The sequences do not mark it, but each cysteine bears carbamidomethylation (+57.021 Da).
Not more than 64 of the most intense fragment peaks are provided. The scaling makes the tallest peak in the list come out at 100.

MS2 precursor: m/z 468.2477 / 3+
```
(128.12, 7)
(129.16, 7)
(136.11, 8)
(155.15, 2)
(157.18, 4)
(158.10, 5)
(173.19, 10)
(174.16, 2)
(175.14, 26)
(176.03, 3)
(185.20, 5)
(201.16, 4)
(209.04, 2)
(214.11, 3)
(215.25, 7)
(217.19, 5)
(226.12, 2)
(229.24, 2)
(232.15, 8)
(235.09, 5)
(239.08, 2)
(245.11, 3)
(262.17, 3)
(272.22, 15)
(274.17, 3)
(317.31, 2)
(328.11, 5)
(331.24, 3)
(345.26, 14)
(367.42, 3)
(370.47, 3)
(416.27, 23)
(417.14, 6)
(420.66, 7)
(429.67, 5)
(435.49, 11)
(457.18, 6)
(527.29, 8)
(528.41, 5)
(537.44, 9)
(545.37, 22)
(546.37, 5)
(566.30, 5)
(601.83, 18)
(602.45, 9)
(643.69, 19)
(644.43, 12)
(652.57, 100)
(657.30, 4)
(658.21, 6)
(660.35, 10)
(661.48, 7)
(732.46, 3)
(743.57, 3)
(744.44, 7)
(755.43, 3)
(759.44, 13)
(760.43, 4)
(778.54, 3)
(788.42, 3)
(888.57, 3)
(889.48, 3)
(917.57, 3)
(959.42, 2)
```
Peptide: VTEREKDEALGR
Posterior probability: 99%
Elemental formula: C57H99N19O22 | Bonds covered: 11 of 11 | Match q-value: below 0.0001 | Protein match: 3-hydroxybutyryl-CoA dehydrogenase FadB2 (fadB2, I7F734) | Protein positions: 61-72 | Organism: Mycolicibacterium smegmatis | Precursor neutral mass: 1401.721 Da | Stretches of unproven order: none
Peak labels:
  652.57 y11^2+
  175.14 y1
  416.27 y4
  545.37 y5
  601.83 y10^2+
  345.26 y3
  435.49 y11^3+
  173.19 a2 or y3^2+
  660.35 y6
  537.44 y9^2+
  527.29 y5-18
  232.15 y2
  417.14 y4 13C
  158.10 y1-17
  546.37 y5 13C
  201.16 b2
  917.57 y8
  788.42 y7
  214.11 y2-18

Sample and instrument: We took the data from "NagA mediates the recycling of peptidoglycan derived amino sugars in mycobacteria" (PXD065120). This sample is of Mycolicibacterium smegmatis origin. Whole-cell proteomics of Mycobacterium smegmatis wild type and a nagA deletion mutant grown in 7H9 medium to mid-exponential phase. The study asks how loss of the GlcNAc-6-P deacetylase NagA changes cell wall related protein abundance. Experimental condition: material: whole cells; medium: Middlebrook 7H9; time: mid-exponential phase (OD600 0.8); genotype: wild type. Protease for the digest: trypsin. Instrument used: Orbitrap Fusion. Fragments were measured at unit resolution, so match them within 0.5 m/z.